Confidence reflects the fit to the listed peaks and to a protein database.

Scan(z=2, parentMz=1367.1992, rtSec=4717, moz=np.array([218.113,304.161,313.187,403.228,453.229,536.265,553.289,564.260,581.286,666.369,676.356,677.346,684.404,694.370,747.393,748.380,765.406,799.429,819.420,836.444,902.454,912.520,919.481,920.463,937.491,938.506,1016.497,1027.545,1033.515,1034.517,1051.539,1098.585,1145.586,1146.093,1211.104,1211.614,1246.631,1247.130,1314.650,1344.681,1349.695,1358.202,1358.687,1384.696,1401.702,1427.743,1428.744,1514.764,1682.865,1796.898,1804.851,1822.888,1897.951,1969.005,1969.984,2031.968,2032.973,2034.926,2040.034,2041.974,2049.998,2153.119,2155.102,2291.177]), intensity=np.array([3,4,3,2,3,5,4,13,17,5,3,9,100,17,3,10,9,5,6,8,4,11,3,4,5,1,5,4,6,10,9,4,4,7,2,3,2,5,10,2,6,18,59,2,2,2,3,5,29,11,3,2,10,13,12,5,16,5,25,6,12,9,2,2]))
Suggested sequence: QIAMHIAATNPASLSEADLDPALVER, 99%
PTMs: none | Theoretical neutral mass: 2732.3803 Da | Precursor mass error: +1.3 ppm | Share of listed intensity explained: 89% | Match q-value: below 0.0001 | Organism: Paracoccus denitrificans | Measured neutral mass: 2732.384 Da
Peaks accounted for: 304.161: y(2); 313.187: b(3); 403.228: y(3); 453.229: IAMH internal; 553.289: a(5); 564.260: b(5)-NH3; 581.286: b(5); 676.356: b(6)-H2O; 677.346: b(6)-NH3; 684.404: y(6); 694.370: b(6); 747.393: b(7)-H2O; 748.380: b(7)-NH3; 765.406: b(7); 799.429: y(7); 819.420: b(8)-NH3; 836.444: b(8); 912.520: y(8); 919.481: b(9)-H2O; 920.463: b(9)-NH3; 937.491: b(9); 1016.497: b(20)-H2O 2+; 1027.545: y(9); 1033.515: b(10)-H2O; 1034.517: b(10)-NH3; 1051.539: b(10); 1098.585: y(10); 1145.586: y(22) 2+; 1146.093: y(22) 2+ 13C; 1211.104: y(23) 2+; 1211.614: y(23) 2+ 13C; 1246.631: y(24) 2+; 1314.650: y(12); 1358.202: parent-H2O 2+; 1358.687: parent-NH3 2+; 1427.743: y(13); 1514.764: y(14); 1682.865: y(16); 1796.898: y(17); 1804.851: b(18)-NH3; 1897.951: y(18); 1969.005: y(19); 2031.968: b(20)-H2O; 2032.973: b(20)-NH3; 2040.034: y(20); 2049.998: b(20); 2153.119: y(21)

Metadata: Organism: Paracoccus denitrificans SD1. Recorded for this sample: material: cells. enzyme=trypsin. MS instrument: Orbitrap Exploris 480 | fragmentation: HCD.